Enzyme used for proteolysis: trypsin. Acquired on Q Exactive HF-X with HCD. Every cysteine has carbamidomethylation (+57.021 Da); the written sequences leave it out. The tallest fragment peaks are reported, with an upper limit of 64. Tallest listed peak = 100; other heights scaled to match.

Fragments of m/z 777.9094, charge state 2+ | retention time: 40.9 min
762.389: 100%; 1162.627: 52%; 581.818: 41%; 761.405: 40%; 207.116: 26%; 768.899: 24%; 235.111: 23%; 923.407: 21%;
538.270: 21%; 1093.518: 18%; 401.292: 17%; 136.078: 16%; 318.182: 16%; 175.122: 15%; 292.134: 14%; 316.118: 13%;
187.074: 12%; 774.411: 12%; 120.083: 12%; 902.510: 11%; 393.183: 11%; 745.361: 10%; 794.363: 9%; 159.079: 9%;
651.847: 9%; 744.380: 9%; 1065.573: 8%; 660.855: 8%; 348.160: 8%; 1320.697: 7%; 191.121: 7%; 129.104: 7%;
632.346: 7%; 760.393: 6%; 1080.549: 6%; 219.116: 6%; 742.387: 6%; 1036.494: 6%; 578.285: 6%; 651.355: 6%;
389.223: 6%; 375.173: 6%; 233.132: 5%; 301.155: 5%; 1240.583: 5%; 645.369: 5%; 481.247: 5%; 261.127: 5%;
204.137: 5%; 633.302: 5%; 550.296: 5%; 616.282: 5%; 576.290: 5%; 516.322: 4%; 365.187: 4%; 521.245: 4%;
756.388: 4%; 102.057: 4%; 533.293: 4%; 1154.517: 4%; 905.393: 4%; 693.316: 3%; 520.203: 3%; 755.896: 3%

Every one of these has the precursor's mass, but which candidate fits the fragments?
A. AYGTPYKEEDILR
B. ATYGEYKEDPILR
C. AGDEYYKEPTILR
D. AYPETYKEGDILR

The peptide is AYGTPYKEEDILR (A).

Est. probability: 0.90
Assignments: y1 (175.122), y3 (401.292), y4 (516.322), y5 (645.369), y6 (774.411), y7 (902.510), y8 (1065.573), y8 2+ (533.293), y9 (1162.627), y9 2+ (581.818), y10 2+ (632.346), y11 (1320.697), y11 2+ (660.855), y12 2+ (742.387), b2 (235.111), b3 (292.134), b4 (393.183), b10 (1154.517), y11-H2O 2+ (651.847), b4-H2O (375.173), a2 (207.116), a4 (365.187), parent-H2O 2+ (768.899), internal GT (159.079), internal PY-CO (233.132), internal PY (261.127), internal PYK (389.223), Imm-E (102.057), Imm-Y (136.078)